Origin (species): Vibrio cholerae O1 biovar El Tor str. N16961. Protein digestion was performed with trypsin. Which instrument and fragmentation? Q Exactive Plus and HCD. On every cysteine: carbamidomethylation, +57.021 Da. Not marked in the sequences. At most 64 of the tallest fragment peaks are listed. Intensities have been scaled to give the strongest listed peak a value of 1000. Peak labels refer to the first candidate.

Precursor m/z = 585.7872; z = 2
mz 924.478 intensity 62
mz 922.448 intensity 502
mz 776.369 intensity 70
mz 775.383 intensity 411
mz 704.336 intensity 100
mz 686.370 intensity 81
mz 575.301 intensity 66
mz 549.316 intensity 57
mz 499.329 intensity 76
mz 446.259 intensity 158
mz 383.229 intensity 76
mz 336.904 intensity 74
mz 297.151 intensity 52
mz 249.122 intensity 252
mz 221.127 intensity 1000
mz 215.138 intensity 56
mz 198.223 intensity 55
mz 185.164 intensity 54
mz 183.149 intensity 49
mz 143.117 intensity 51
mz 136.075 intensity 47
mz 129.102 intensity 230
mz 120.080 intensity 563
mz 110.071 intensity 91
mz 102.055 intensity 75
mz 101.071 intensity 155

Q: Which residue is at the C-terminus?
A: That is lysine (K).

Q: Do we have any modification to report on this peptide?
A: No modifications to list.

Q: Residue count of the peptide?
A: Residue count: 10.

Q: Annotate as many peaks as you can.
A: 446.259 is y4, 575.301 is y5 +E, 704.336 is y6 +E, 775.383 is y7 +A, 922.448 is y8 +F, 249.122 is b2 +TF, 129.102 is y1-H2O, 221.127 is a2, 102.055 is E immonium, 120.080 is F immonium

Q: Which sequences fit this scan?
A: TFFAEELGEK (confidence 0.99)

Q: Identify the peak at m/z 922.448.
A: Ion: y8. m/z: 922.448. Corresponds to the last 8 residues (FAEELGEK), charge 1+.

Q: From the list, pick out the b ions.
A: b2.